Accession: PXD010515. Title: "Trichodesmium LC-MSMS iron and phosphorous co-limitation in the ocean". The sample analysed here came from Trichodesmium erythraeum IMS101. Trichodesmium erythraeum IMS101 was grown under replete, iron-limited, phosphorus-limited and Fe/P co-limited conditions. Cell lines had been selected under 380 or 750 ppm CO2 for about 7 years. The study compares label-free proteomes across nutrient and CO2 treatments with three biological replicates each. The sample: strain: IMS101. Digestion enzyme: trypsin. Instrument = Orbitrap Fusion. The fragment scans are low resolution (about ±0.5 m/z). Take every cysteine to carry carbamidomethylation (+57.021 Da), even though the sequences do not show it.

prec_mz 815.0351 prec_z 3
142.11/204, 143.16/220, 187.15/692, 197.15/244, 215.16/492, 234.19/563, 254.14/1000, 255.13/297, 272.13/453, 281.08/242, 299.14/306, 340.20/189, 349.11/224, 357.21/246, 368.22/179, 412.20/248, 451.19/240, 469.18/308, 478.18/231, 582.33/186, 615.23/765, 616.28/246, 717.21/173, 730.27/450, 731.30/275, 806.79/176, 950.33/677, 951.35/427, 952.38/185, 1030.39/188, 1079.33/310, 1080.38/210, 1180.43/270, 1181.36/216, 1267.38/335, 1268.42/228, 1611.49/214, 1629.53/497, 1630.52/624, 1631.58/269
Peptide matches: {"ITGLGGTTIGSW[Dioxidation]STEGYDHEDSK": "fairly high"}
Modified residues: dioxidation on W12
Molecular formula: C103H155N27O42
Theoretical neutral mass: 2442.0823 Da
From protein: Flavodoxin (fld, O52659)
Observed mass: 2442.083 Da
Assigned peaks: y2+ 234.19, y3+ 349.11, y4+ 478.18, y5+ 615.23, y6+ 730.27, y8+ 950.33, y9+ 1079.33, y10+ 1180.43, y11+ 1267.38, y14+ 1629.53, y19++ 1030.39, b2+ 215.16, b3+ 272.13, b2-H2O+ 197.15, b3-H2O+ 254.14, b4-NH3+ 368.22, b7-H2O+ 582.33, a2+ 187.15, a4+ 357.21, y14-NH3++ or y14-H2O++ 806.79, y5+ M+1 616.28, y6+ M+1 731.30, y8+ M+1 951.35, y9+ M+1 1080.38, y10+ M+1 1181.36, y11+ M+1 1268.42, y14+ M+1 1630.52